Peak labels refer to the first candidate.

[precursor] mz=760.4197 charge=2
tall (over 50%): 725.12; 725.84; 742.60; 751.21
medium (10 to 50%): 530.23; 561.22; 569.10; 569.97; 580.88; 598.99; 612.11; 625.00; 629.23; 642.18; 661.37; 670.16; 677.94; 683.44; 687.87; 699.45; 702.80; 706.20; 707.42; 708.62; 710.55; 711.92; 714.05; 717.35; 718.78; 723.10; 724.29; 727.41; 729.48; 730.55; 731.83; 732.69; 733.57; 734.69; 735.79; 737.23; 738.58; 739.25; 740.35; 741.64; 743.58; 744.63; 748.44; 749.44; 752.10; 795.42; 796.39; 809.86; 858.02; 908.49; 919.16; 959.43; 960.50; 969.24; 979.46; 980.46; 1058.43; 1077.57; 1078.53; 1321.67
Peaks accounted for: y(5) at 561.22 | y(6) at 724.29 | y(7) at 795.42 | y(8) at 908.49 | y(9) at 979.46 | y(12) at 1321.67 | y(12)²⁺ at 661.37 | b(9) at 959.43 | b(10) at 1058.43 | prec-H2O²⁺ at 751.21 | y(9) M+1 at 980.46
Suggested sequence: VVVDQALAYVDSLK
Est. probability: 0.70
Competing matches: VVVDQAIAYVDSLK, probability 0.30
Measured neutral mass: 1518.825 Da

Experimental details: Peptides were generated by digestion with trypsin. Fragmentation mode: CID. Expect fragment mass errors of up to 0.5 m/z.